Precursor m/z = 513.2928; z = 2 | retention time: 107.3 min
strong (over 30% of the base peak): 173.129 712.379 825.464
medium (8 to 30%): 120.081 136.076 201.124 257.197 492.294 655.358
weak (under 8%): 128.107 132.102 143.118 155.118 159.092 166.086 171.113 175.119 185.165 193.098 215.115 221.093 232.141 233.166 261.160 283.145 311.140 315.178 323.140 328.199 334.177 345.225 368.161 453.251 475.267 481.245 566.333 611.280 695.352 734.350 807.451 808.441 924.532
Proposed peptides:
1) TVLGYFIGR	0.99
PTMs: none
Formula: C49H76N12O12
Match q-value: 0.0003
Organism: Homo sapiens
Measured neutral mass: 1024.571 Da
Stretches of unproven order: none
Ions assigned: 175.119 y1, 232.141 y2, 345.225 y3, 492.294 y4, 655.358 y5, 712.379 y6, 825.464 y7, 924.532 y8, 201.124 b2, 215.115 y2-NH3, 328.199 y3-NH3, 475.267 y4-NH3, 695.352 y6-NH3, 808.441 y7-NH3, 173.129 a2, 143.118 int LG-CO, 171.113 int LG, 193.098 int GY-CO, 221.093 int GY, 233.166 int FI-CO, 261.160 int FI, 283.145 int YF-CO, 311.140 int YF, 334.177 int LGY, 368.161 int GYF, 481.245 int LGYF, 120.081 immonium F, 136.076 immonium Y

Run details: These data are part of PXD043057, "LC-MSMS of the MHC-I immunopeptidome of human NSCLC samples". The sample originates from Homo sapiens. Conditions of this sample: material: lung tumor tissue; clinical group: non-small cell lung carcinoma; extract: MHC class I immunoprecipitation (W6/32), eluted peptides. Enzyme: none (no digestion step). Instrument of acquisition: orbitrap.